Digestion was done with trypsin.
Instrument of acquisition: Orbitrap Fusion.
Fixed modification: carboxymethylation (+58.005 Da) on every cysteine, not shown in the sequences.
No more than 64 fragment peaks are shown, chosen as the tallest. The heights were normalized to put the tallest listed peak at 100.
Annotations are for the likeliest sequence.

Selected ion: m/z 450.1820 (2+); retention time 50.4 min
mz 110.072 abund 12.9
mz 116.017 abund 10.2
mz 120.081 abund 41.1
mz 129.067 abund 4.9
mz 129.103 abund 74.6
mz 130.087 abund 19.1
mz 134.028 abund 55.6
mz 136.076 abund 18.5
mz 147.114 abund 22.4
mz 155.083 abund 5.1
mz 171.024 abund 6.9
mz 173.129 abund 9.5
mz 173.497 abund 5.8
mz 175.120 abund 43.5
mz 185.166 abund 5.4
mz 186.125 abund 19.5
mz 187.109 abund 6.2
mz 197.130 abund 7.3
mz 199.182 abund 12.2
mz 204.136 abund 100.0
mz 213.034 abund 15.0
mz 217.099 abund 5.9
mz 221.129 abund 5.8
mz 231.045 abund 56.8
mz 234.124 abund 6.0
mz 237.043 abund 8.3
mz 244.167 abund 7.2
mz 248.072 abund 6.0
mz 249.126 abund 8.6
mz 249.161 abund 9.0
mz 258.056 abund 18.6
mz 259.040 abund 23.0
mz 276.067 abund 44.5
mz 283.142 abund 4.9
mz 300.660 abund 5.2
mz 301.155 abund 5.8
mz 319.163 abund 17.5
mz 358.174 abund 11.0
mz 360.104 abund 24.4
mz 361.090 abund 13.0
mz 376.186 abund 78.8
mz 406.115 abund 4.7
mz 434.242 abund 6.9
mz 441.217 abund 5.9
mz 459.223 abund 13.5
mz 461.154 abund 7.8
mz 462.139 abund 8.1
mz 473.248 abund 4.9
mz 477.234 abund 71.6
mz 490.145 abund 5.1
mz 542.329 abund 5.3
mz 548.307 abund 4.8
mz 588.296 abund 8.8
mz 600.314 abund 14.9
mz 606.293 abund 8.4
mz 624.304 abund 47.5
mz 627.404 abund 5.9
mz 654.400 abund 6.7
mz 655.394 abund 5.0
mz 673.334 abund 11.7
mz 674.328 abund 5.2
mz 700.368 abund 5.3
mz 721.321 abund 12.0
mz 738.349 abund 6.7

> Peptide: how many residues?
Length: 8 residues.

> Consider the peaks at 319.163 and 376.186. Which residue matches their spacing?
Difference 57.023, in line with glycine (G) (residue mass 57.021).

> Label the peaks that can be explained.
147.114: y1 +K
204.136: y2 +G
319.163: y3 +D
376.186: y4 +G
477.234: y5 +T
624.304: y6 +F
738.349: y7 +N
276.067: b2 +CN
129.103: y1-H2O
130.087: y1-NH3
186.125: y2-H2O
187.109: y2-NH3
301.155: y3-H2O
358.174: y4-H2O
459.223: y5-H2O
606.293: y6-H2O
721.321: y7-NH3
258.056: b2-H2O
259.040: b2-NH3
134.028: a1
248.072: a2
221.129: internal-FT-CO
249.126: internal-FT
120.081: Imm-F

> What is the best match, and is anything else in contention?
CNFTGDGK
ID confidence: 0.99

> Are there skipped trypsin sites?
Zero.

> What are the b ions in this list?
b2.

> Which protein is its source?
Arpin (ARPIN, Q7Z6K5), residues 183 to 190.

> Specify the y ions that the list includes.
y1, y2, y3, y4, y5, y6 and y7.